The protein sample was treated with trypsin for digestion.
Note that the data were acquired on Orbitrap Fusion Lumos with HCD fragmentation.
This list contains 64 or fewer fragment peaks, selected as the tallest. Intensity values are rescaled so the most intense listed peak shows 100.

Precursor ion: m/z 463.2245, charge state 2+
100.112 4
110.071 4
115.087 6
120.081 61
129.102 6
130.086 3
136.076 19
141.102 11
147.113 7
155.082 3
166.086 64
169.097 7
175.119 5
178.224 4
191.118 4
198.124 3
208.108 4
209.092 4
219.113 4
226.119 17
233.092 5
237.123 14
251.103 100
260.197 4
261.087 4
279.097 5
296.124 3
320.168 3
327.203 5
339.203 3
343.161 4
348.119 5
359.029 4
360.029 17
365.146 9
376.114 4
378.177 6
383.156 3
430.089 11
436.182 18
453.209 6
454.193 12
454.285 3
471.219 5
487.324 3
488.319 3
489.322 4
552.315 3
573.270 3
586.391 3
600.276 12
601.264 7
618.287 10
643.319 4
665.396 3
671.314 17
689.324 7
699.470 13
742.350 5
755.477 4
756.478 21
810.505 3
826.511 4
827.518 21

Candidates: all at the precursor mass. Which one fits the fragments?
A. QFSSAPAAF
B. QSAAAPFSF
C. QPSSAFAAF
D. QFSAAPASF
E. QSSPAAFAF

Chosen: C (QPSSAFAAF).

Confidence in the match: 99%
Assigned peaks:
y1 +F 166.086
y2 +A 237.123
b2 +QP 226.119
b5 +SSA 471.219
b6 +F 618.287
b7 +A 689.324
y2-H2O 219.113
b2-H2O 208.108
b2-NH3 209.092
b3-NH3 296.124
b4-NH3 383.156
b5-H2O 453.209
b5-NH3 454.193
b6-H2O 600.276
b6-NH3 601.264
b7-H2O 671.314
b8-H2O 742.350
a2 198.124
int. PSSA 343.161
immonium F 120.081